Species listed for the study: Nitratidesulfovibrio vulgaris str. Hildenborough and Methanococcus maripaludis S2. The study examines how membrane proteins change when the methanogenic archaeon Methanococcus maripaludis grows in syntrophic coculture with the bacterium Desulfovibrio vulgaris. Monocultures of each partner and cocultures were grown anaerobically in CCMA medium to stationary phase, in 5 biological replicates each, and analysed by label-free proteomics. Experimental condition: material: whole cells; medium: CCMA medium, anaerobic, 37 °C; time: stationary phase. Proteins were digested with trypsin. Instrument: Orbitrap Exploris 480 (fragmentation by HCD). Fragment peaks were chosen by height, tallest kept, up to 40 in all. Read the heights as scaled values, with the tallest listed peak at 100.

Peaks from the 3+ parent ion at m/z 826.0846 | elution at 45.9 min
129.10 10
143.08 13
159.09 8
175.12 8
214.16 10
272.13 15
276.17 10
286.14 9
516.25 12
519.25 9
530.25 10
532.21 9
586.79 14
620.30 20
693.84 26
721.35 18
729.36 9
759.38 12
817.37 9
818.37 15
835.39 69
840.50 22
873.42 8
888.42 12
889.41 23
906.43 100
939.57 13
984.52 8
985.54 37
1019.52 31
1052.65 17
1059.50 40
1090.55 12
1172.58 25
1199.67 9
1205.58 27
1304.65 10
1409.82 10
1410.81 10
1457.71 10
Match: AAEMEKVGGWIVDAIANTTNETR
Probability: 0.99
Modifications: none; Chemical formula: C105H170N30O37S; Theoretical neutral mass: 2475.2064 Da; Intensity explained: 76%; Bond coverage: 16 of 22; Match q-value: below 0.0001; Organism: Nitratidesulfovibrio vulgaris; Order not fixed by the main ion series: M4-E5, K6-V7, T19-E21
Fragment ions: b(2) 143.08; imm W 159.09; y(1) 175.12; b(3) 272.13; y(2) 276.17; internal-VDA 286.14; b(10)^2 530.25; b(5) 532.21; b(11)^2 586.79; y(5) 620.30; b(13)^2 693.84; y(6) 721.35; b(14)^2 729.36; b(7) 759.38; y(7)-NH3 818.37; y(7) 835.39; b(9) 873.42; y(8)-H2O 888.42; y(8)-NH3 889.41; y(8) 906.43; y(9) 1019.52; b(10) 1059.50; y(10) 1090.55; b(11) 1172.58; y(11) 1205.58; y(12) 1304.65; b(14) 1457.71